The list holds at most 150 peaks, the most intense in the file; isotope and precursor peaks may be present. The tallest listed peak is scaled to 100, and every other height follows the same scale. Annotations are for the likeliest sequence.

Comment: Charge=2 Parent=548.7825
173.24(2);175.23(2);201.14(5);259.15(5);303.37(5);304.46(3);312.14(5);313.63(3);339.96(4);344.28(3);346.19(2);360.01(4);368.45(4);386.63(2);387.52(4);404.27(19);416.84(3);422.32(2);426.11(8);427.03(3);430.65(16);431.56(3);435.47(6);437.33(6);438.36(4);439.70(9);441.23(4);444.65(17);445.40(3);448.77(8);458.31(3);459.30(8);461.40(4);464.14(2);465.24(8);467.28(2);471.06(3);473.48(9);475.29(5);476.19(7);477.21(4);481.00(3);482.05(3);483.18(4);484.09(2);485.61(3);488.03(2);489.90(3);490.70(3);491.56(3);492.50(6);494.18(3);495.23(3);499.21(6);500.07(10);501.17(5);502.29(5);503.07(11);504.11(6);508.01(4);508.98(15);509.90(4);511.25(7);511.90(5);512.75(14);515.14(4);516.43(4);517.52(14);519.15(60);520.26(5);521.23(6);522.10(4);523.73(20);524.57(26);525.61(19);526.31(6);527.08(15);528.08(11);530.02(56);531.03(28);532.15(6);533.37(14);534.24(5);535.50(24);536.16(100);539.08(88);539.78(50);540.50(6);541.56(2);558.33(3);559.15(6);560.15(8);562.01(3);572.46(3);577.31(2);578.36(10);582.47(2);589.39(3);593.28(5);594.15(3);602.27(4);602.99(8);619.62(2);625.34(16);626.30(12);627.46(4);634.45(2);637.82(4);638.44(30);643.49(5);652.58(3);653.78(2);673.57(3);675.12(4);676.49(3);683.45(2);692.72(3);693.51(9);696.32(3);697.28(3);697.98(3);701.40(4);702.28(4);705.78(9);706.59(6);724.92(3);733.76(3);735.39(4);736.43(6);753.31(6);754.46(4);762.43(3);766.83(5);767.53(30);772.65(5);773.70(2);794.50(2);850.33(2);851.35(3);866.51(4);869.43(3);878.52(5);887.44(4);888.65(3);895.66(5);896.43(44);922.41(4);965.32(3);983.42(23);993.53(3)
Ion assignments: y5 638.44, y6 767.53, y7 896.43, y8 983.42, b2 201.14, b4 459.30, b5 572.46, a2 173.24, parent-H2O 2+ 539.78
Top hit: ISEELDTQR[Label:13C(6)] (98%)
Calculated mass: 1095.5503 Da
Precursor mass error: +0.1 ppm
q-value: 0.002
Species: Saccharomyces cerevisiae
Measured neutral mass: 1095.550 Da

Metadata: The material is from Saccharomyces cerevisiae. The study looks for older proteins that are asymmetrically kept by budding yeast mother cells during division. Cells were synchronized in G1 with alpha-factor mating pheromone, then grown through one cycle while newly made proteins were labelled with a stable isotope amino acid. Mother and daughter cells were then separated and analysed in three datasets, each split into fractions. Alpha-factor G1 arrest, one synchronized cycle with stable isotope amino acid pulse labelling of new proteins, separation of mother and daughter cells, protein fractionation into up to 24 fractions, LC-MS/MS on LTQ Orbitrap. Conditions of this sample: material: mother cells; treatment: alpha-factor synchronization; time: one cell cycle after G1 release; fraction: fraction 2. Cleavage enzyme: trypsin. MS used: LTQ Orbitrap. MS2 resolution: low (0.5 m/z tolerance).